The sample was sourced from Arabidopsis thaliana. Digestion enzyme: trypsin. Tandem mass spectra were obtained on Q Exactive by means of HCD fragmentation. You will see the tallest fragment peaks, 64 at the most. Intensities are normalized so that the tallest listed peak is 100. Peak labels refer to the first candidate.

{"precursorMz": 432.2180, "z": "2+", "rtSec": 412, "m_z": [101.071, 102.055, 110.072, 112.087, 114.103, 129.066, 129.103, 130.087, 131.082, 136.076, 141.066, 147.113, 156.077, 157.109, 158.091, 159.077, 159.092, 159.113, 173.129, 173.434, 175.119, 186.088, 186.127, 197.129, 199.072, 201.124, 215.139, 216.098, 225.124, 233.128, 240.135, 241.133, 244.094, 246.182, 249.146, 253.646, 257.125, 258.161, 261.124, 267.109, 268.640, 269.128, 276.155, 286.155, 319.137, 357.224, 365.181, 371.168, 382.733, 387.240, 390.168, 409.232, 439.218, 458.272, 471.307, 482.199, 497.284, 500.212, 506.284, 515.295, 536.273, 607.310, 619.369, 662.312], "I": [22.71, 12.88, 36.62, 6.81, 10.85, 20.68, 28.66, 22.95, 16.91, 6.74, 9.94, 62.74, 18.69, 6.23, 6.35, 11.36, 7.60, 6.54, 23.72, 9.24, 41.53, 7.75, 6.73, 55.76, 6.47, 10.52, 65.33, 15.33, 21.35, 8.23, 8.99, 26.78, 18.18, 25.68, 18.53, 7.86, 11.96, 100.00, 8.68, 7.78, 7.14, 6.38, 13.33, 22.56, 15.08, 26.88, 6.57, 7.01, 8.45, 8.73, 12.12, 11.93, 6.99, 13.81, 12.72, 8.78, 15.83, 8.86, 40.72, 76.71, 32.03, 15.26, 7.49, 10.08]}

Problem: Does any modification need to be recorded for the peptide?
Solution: No, nothing to report.

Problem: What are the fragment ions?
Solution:
147.113  y(1) +K
276.155  y(2) +E
439.218  y(3) +Y
536.273  y(4) +P
268.640  y(4)^2
607.310  y(5) +A
129.066  b(2) +AG
257.125  b(3) +Q
129.103  y(1)-H2O
130.087  y(1)-NH3
101.071  a(2)
102.055  E immonium
136.076  Y immonium

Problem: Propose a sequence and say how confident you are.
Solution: AGQAPYEK
Conf.: 99%
Next best: none in contention